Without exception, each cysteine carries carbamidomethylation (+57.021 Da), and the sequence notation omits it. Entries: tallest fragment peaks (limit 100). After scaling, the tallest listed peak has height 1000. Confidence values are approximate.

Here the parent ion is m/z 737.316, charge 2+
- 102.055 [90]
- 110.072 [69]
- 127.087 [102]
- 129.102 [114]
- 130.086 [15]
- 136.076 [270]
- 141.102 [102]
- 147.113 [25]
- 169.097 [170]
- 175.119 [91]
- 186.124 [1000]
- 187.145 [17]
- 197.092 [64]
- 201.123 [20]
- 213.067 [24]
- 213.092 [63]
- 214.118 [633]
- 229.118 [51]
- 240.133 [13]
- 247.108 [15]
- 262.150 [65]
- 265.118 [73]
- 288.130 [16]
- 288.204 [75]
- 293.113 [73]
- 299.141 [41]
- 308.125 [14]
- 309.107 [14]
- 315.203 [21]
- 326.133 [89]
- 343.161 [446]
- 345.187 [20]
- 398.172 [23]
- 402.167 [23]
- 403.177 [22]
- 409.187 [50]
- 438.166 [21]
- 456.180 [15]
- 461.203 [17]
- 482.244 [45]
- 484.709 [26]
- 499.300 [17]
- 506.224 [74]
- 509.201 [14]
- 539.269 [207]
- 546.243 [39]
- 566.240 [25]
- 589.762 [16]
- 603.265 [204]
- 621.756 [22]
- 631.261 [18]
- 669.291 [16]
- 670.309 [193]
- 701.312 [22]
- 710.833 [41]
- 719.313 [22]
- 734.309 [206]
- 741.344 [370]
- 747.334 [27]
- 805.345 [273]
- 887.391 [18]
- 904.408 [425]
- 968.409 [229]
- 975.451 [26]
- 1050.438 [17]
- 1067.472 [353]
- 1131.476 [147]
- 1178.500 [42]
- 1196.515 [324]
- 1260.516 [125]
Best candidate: NVEYYAMGHM(+15.99)SR
ID confidence: 0.99
Elemental formula: C62H92N18O20S2; Calculated monoisotopic mass: 1472.6177 Da; Explained intensity: 84%; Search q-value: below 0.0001; Order taken from the database: N1-V2
Annotation: 186.124 is a2 | 214.118 is b2 | 343.161 is b3 | 904.408 is y8-CH4SO | 741.344 is y7-CH4SO | 1067.472 is y9-CH4SO | 1196.515 is y10-CH4SO | 805.345 is y7 | 136.076 is imm. Y | 968.409 is y8 | 539.269 is y5-CH4SO | 734.309 is y6 | 603.265 is y5 | 670.309 is y6-CH4SO | 1131.476 is y9 | 1260.516 is y10 | 175.119 is y1 | 102.055 is imm. E | 326.133 is b3-NH3 | 506.224 is b4 | 293.113 is int(EY) | 265.118 is int(EY-CO) | 110.072 is imm. H | 262.150 is y2 | 197.092 is b2-NH3 | 229.118 is int(VE) | 409.187 is y3 | 546.243 is y4 | 484.709 is y8^2+ | 566.240 is y9^2+ | 398.172 is int(YYA) | 403.177 is y7^2+ | 621.756 is y10-H2O^2+ | 438.166 is int(EYY-H2O) | 345.187 is y3-CH4SO | 201.123 is int(VE-CO) | 669.291 is b5 | 456.180 is int(EYY)

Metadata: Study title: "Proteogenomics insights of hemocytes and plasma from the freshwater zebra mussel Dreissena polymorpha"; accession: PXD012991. The material is from Dreissena polymorpha. Proteolytic enzyme: trypsin. The data come from Q Exactive.